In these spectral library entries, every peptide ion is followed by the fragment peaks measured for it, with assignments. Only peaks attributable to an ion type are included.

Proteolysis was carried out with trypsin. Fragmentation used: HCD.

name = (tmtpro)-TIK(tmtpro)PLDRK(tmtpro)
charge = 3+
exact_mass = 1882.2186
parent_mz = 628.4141
No.;M/Z;Relative intensity;annotation
1;112.087;8;immonium R-NH3
2;304.214;55;y2++
3;305.214;85;cleaved tag
4;378.268;8;a1
5;406.262;44;b1
6;451.321;42;y1
7;466.796;7;y5++
8;476.327;18;b3++
9;519.346;21;b2
10;590.395;19;y2-NH3
11;607.421;100;y2
12;622.409;11;parent-H2O+++
13;622.739;69;parent-NH3+++
14;638.909;16;b6++
15;682.947;16;y6++
16;705.419;8;y3-NH3
17;716.960;19;b7++
18;739.490;17;y7++
19;915.559;26;y5-NH3
20;932.585;61;y5
21;951.649;24;b3
22;1276.808;27;b6
23;1364.885;7;y6
END
Reliability: 0.95

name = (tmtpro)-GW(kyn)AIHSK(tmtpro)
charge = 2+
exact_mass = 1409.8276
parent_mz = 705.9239
No.;M/Z;Relative intensity;annotation
1;110.072;27;immonium H
2;305.215;68;cleaved tag
3;362.237;11;b1
4;451.320;100;y1
5;538.352;74;y2
6;552.310;42;b2
7;595.352;16;a3
8;623.348;81;b3
9;657.399;10;y3-H2O
10;675.411;91;y3
11;696.918;23;parent-H2O++
12;708.436;18;a4
13;736.432;67;b4
14;788.497;22;y4
15;845.498;16;a5
16;859.531;10;y5
17;873.491;35;b5
18;960.525;16;b6
END
Reliability: 0.90

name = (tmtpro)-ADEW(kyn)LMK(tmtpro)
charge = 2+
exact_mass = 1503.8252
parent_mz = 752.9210
No.;M/Z;Relative intensity;annotation
1;104.053;3;immonium M
2;245.078;6;int. DE
3;305.215;47;cleaved tag
4;348.257;18;a1
5;376.252;43;b1
6;435.152;7;int. DEW(kyn)
7;451.321;100;y1
8;491.279;77;b2
9;548.236;3;int. DEW(kyn)L
10;582.361;76;y2
11;592.326;10;a3
12;620.322;33;b3
13;695.445;34;y3
14;810.396;100;b4
15;868.495;14;y4-NH3
16;885.521;17;y4
17;895.485;23;a5
18;905.468;4;b5-H2O
19;923.480;76;b5
20;996.548;6;y5-H2O
21;1014.564;22;y5
22;1026.531;5;a6
23;1054.522;36;b6
24;1129.590;14;y6
END
Reliability: 0.90